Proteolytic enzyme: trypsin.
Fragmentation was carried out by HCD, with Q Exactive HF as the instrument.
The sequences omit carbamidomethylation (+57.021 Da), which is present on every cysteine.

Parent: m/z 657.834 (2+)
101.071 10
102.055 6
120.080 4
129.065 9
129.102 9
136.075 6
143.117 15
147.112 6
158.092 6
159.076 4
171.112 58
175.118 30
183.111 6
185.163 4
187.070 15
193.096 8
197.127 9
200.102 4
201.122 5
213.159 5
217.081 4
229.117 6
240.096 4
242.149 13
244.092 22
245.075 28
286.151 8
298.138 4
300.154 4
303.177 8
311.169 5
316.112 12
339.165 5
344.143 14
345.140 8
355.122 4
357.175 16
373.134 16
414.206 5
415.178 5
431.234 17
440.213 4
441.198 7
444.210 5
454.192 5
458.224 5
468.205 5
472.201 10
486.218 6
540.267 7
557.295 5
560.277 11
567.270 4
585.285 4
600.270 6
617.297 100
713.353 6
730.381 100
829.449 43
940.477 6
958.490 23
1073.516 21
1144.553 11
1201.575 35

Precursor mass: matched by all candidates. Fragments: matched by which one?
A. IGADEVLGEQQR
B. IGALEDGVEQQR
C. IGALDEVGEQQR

A fits best.

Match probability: 99%
Peak identities: Imm-Q at 101.071, Imm-E at 102.055, int GA at 129.065, a2 at 143.117, y1-NH3 at 158.092, int AD-CO at 159.076, b2 at 171.112, y1 at 175.118, int VL-CO at 185.163, int AD at 187.070, int EV-CO at 201.122, int VL at 213.159, int DE-CO at 217.081, int EV at 229.117, b3 at 242.149, int GAD at 244.092, int DE at 245.075, y2-NH3 at 286.151, int LGE at 300.154, y2 at 303.177, int ADE at 316.112, b4-H2O at 339.165, int DEV at 344.143, b4 at 357.175, int GADE at 373.134, y3-NH3 at 414.206, int ADEV at 415.178, y3 at 431.234, a5 at 458.224, b5-H2O at 468.205, b5 at 486.218, a6 at 557.295, y4 at 560.277, b6-H2O at 567.270, b6 at 585.285, y5-NH3 at 600.270, y5 at 617.297, y6-NH3 at 713.353, y6 at 730.381, y7 at 829.449, y8-H2O at 940.477, y8 at 958.490, y9 at 1073.516, y10 at 1144.553, y11 at 1201.575